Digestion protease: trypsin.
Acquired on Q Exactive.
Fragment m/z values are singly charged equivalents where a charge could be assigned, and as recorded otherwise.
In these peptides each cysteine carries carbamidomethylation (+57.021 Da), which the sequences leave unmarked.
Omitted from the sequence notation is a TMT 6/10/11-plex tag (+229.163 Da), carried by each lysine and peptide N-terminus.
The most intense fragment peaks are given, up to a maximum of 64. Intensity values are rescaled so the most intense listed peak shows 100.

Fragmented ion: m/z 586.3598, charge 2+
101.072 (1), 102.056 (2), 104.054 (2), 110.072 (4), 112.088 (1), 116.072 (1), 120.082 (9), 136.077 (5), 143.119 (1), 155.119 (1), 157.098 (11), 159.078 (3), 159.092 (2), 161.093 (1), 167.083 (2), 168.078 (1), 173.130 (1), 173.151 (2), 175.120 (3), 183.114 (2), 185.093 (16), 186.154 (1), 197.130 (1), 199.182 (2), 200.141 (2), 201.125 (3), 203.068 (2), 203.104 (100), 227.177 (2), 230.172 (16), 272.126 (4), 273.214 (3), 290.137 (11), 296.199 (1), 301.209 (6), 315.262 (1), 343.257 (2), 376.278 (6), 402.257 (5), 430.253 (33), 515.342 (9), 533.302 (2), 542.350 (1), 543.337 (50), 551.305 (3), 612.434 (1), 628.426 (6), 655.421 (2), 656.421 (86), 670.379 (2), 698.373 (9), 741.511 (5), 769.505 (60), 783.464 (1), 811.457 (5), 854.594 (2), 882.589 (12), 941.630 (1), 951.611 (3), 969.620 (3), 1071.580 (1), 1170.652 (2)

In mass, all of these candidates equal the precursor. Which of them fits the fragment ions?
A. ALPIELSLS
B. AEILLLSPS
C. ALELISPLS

B
In terms of matched b and y ions, the counts are 1 for A, 9 for B and 4 for C.

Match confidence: 95%
Competing matches: AELLLLSPS (5%)
Identified fragments for the first candidate: 102.056 is E immonium, 173.130 is int. LS-CO, 183.114 is int. LS-H2O, 185.093 is y2-H2O, 199.182 is int. IL-CO, 201.125 is int. LS, 203.104 is y2, 227.177 is int. IL, 230.172 is whole tag, 272.126 is y3-H2O, 273.214 is a1, 290.137 is y3, 301.209 is b1, 402.257 is a2, 430.253 is b2, 515.342 is a3, 543.337 is b3, 628.426 is a4, 656.421 is b4, 741.511 is a5, 769.505 is b5, 854.594 is a6, 882.589 is b6, 941.630 is a7, 951.611 is b7-H2O, 969.620 is b7